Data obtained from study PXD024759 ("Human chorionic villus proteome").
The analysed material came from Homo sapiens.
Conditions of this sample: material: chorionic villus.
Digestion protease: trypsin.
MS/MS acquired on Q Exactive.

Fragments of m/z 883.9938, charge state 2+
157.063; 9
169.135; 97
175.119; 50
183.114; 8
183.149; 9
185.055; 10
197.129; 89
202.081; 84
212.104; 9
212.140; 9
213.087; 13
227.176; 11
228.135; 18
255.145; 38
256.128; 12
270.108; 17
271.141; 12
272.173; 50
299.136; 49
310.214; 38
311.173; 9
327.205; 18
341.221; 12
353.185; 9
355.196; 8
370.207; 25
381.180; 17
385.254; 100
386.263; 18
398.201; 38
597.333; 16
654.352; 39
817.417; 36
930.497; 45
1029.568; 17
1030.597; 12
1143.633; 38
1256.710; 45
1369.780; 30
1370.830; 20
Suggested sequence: SNPVILNVLYGPDLPR
How sure: 99%
Other candidates: none
Calculated monoisotopic mass: 1765.9727 Da | Explained intensity: 81% | Bonds covered: 12 of 15 | Organism: Homo sapiens | Residues whose order the peaks leave open: S1-N2, L6-N7, P12-D13
Matched peaks:
| m/z | ion |
|---|---|
| 169.14 | PV-28 internal |
| 175.12 | y1 |
| 185.06 | b2-17 |
| 197.13 | PV internal |
| 202.08 | b2 |
| 212.10 | NP internal |
| 213.09 | PD internal |
| 227.18 | IL internal |
| 228.14 | LN internal |
| 255.15 | y2-17 |
| 270.11 | GPD internal |
| 271.14 | a3 |
| 272.17 | y2 |
| 299.14 | b3 |
| 311.17 | NPV internal |
| 370.21 | a4 |
| 381.18 | b4-17 |
| 385.25 | y3 |
| 398.20 | b4 |
| 597.33 | y5 |
| 654.35 | y6 |
| 817.42 | y7 |
| 930.50 | y8 |
| 1029.57 | y9 |
| 1256.71 | y11 |
| 1369.78 | y12 |